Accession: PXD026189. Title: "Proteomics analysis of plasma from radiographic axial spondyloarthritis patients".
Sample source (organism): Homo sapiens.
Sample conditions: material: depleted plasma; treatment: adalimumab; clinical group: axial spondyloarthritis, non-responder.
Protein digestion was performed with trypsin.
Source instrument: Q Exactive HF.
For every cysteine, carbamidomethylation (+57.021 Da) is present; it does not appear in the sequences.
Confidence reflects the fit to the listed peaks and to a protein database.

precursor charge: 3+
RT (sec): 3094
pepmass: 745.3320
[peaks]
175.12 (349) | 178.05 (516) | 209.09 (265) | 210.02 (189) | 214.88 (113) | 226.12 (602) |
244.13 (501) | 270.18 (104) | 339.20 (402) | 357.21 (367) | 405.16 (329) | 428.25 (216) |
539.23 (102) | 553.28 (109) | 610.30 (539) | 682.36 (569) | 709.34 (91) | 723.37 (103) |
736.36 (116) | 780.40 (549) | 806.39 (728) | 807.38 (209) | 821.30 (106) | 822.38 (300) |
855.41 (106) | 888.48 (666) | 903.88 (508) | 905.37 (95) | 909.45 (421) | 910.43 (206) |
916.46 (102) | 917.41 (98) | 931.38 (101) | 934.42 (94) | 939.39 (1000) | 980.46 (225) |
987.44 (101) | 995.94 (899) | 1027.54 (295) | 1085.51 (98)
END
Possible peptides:
#1 DKLAACLEGNCAEGLGTNYR plus a sodium ion in place of a proton (+21.982 Da), site not determined	very likely
Measured neutral mass: 2232.974 Da
Fragment assignments: 939.39 [y17^2] | 995.94 [y18^2] | 226.12 [b2-H2O] | 780.40 [y7] | 610.30 [y5] | 903.88 [y16^2] | 244.13 [b2] | 909.45 [y8] | 339.20 [b3-H2O] | 357.21 [b3] | 175.12 [y1] | 980.46 [b9] | 428.25 [b4] | 553.28 [y4] | 723.37 [y6] | 539.23 [b10-NH3^2] | 987.44 [y18-NH3^2]